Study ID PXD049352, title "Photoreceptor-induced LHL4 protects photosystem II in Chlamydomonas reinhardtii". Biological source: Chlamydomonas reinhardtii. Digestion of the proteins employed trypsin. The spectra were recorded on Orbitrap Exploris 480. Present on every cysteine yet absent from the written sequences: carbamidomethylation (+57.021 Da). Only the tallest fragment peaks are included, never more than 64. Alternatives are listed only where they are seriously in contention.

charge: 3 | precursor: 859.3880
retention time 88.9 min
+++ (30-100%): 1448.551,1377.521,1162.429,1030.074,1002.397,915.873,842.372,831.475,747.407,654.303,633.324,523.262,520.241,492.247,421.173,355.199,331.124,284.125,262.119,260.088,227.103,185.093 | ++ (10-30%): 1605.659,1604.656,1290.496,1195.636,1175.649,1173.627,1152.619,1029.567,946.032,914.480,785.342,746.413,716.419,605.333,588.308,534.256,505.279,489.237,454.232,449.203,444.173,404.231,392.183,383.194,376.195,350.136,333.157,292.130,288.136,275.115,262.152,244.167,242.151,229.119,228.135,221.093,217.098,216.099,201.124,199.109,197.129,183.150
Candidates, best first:
  AGYEVIIPEGVASQCCGMMFNSR	0.99
Modified residues: only the fixed ones
Formula: C108H170N30O35S4
Precursor error: +3.6 ppm
Matched intensity: 63%
Bonds covered: 17 of 22
Observed mass: 2575.142 Da
Residues the ladder does not order: A1-Y3, P8-E9, G10-V11, S22-R23
Annotation: 262.152 y2, 376.195 y3, 523.262 y4, 654.303 y5, 785.342 y6, 842.372 y7, 1002.397 y8, 1162.429 y9, 1290.496 y10, 1377.521 y11, 1448.551 y12, 1604.656 y14, 915.873 y16 2+, 292.130 b3, 421.173 b4, 520.241 b5, 633.324 b6, 746.413 b7, 492.247 a5, 605.333 a6, 199.109 int PE-CO, 201.124 int EV-CO, 216.099 int SQ, 221.093 int GY, 227.103 int PE, 228.135 int GVA, 229.119 int EV, 262.119 int FN, 284.125 int PEG, 350.136 int GYE, 383.194 int PEGV, 392.183 int YEV, 449.203 int GYEV, 454.232 int PEGVA, 1605.659 y14 isotope